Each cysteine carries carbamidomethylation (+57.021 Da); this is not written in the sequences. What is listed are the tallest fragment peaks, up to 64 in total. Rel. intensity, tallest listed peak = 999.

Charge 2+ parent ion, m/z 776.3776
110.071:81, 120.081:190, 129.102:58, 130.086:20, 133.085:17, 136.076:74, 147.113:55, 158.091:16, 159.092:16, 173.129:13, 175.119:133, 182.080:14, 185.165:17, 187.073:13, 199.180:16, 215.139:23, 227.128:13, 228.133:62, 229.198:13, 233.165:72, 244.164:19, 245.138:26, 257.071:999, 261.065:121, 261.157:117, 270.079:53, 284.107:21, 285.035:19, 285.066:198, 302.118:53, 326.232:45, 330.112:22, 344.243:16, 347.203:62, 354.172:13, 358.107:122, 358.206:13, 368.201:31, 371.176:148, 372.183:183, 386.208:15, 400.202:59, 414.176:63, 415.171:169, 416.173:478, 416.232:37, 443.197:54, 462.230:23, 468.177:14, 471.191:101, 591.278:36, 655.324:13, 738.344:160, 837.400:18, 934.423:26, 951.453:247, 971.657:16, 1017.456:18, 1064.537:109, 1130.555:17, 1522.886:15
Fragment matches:
- y(1)+, 175.119
- y(3)+, 347.203
- y(4)+, 462.230
- y(5)+, 591.278
- y(6)+, 738.344
- y(8)+, 951.453
- y(9)+, 1064.537
- y(1)-NH3+, 158.091
- y(8)-NH3+, 934.423
- immonium F, 120.081
Putative peptide: CDVIINVFEDATR 99%
Chemical formula: C66H106N18O23S
Calculated mass: 1550.7399 Da
Intensity explained: 21%
Bonds covered: 7 of 12
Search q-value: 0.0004

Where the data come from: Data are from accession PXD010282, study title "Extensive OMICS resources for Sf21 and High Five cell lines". The study covers Spodoptera frugiperda and Trichoplusia ni. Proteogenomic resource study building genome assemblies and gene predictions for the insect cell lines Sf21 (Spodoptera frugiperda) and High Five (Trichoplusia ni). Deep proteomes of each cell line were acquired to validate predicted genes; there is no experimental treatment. The sample: strain: Sf21; material: cells; extract: tryptic peptides, high pH reversed-phase prefractionated; method: MaxQuant Andromeda peak list, HCD FTMS. Peptides were generated by digestion with trypsin. The software merged each recognised isotope cluster into one peak at charge 1.